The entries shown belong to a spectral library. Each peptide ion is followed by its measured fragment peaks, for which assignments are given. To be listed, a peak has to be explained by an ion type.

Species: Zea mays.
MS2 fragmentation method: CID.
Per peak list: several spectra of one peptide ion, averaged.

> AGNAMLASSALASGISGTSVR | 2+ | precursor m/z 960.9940
(314.140, 32) = b4
(417.186, 11) = a5
(445.177, 14) = b5
(519.280, 13) = y5
(541.236, 29) = b6-NH3
(558.265, 30) = b6
(606.309, 54) = y6
(612.273, 26) = b7-NH3
(629.298, 42) = b7
(698.321, 21) = b8-H2O
(716.330, 33) = b8
(776.417, 65) = y8
(785.345, 10) = b9-H2O
(803.349, 22) = b9
(846.416, 14) = y9-NH3
(863.442, 60) = y9
(916.475, 18) = y10-H2O
(934.484, 100) = y10
(951.986, 11) = precursor-H2O++
(952.488, 26) = precursor-NH3++
(987.504, 15) = b11
(1047.556, 43) = y11
(1058.521, 36) = b12
(1118.610, 30) = y12
(1205.636, 27) = y13
(1292.660, 35) = y14
(1363.709, 26) = y15
(1364.695, 13) = y15 13C
(1365.691, 16) = y15 13C2
(1476.796, 13) = y16
Confidence: almost certain, 99%